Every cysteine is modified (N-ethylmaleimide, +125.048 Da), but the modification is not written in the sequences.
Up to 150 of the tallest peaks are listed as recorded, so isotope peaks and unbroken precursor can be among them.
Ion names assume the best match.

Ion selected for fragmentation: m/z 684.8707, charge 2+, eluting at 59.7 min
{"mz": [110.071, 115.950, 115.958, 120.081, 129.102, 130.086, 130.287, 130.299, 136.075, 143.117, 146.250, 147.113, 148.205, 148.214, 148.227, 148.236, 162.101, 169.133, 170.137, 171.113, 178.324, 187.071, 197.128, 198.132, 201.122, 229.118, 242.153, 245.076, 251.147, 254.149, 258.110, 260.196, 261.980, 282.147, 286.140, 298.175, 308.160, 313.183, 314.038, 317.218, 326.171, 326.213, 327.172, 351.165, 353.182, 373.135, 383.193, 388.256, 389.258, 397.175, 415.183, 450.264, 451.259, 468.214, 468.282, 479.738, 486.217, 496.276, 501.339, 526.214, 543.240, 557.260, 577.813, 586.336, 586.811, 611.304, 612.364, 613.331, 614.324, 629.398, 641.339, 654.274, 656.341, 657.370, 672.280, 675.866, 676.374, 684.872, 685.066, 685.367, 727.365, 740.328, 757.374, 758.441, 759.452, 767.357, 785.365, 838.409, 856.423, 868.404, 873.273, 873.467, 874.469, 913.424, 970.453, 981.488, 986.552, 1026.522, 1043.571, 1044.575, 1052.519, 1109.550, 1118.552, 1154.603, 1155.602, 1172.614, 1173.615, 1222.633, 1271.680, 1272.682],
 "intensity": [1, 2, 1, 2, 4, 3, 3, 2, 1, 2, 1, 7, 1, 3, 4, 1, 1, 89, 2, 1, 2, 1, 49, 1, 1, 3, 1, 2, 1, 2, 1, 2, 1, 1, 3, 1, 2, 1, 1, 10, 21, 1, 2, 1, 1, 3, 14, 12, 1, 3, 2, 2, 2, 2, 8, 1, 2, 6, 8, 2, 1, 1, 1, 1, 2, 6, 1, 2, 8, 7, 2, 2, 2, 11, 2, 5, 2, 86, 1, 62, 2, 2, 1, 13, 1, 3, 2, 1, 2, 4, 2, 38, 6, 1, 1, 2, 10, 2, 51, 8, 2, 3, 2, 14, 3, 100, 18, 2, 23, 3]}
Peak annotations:
147.113 → y1
260.196 → y2
317.218 → y3
388.256 → y4
501.339 → y5
629.398 → y6
758.441 → y7
873.467 → y8
986.552 → y9
1043.571 → y10
1172.614 → y11
586.811 → y11 2+
1271.680 → y12
197.128 → b2
326.171 → b3
383.193 → b4
496.276 → b5
611.304 → b6
868.404 → b8
981.488 → b9
1052.519 → b10
1109.550 → b11
1222.633 → b12
129.102 → y1-H2O
130.086 → y1-NH3
1154.603 → y11-H2O
308.160 → b3-H2O
169.133 → a2
298.175 → a3
468.282 → a5
675.866 → precursor-H2O 2+
684.872 → precursor 2+
143.117 → int GI-CO
171.113 → int GI
187.071 → int EG
201.122 → int VE-CO
229.118 → int VE
245.076 → int DE
258.110 → int EQ
286.140 → int VEG
373.135 → int DEQ
415.183 → int EGID
486.217 → int IDEQ
170.137 → a2 M+1
198.132 → b2 M+1
327.172 → b3 M+1
389.258 → y4 M+1
676.374 → precursor-H2O 2+ M+1
685.367 → precursor 2+ M+1
874.469 → y8 M+1
1044.575 → y10 M+1
1155.602 → y11-H2O M+1
1173.615 → y11 M+1
1272.682 → y12 M+1
Sequence: PVEGIDEQLAGLK
Conf.: 0.99
Modified residues: none; Intensity explained: 87%; Bonds covered: 12 of 12; Observed mass: 1367.727 Da; Stretches of unproven order: none

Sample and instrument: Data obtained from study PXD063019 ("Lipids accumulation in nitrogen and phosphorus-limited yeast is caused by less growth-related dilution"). The study's record names Yarrowia lipolytica and Rhodotorula toruloides. Sample conditions: strain: IFO0880; material: cells; method: label-free data-dependent acquisition, Orbitrap Fusion Lumos. The protease used was trypsin. The peptide ions were fragmented by HCD.